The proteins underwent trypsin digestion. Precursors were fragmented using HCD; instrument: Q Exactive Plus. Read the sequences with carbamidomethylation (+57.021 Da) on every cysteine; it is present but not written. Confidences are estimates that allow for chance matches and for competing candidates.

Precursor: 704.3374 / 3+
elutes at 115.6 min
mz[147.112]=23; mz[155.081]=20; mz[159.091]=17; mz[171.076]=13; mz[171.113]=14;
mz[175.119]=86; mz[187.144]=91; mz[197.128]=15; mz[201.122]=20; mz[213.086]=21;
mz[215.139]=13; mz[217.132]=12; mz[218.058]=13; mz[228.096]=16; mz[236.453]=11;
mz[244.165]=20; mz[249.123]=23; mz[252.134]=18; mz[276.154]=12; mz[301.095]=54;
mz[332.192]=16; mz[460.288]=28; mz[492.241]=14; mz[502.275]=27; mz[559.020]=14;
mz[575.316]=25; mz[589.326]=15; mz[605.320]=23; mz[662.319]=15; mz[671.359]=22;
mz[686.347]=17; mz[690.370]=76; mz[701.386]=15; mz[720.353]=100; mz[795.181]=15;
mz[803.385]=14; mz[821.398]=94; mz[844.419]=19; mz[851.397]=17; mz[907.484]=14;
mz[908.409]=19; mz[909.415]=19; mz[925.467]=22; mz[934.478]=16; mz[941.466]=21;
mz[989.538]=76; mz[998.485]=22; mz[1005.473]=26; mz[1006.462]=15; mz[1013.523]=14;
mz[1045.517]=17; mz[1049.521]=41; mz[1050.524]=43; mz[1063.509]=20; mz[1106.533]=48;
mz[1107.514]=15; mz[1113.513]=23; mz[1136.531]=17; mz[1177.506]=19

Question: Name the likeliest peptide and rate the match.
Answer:
* RFGMLDTIDGPGM[Oxidation]EDTALR (prob. 99%)

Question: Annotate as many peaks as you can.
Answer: 175.119 -> y1+, 460.288 -> y4+, 492.241 -> b4+, 575.316 -> y5+, 605.320 -> b5+, 686.347 -> y6-H2O+, 720.353 -> b6+, 803.385 -> b7-H2O+, 821.398 -> b7+, 844.419 -> y8-CH4SO+, 851.397 -> y7+, 908.409 -> y8+, 909.415 -> y8+ isotope, 934.478 -> b8+, 941.466 -> y9-CH4SO+, 998.485 -> y10-CH4SO+, 1005.473 -> y9+, 1049.521 -> b9+, 1050.524 -> b9+ isotope, 1106.533 -> b10+, 1113.513 -> y11-CH4SO+, 1177.506 -> y11+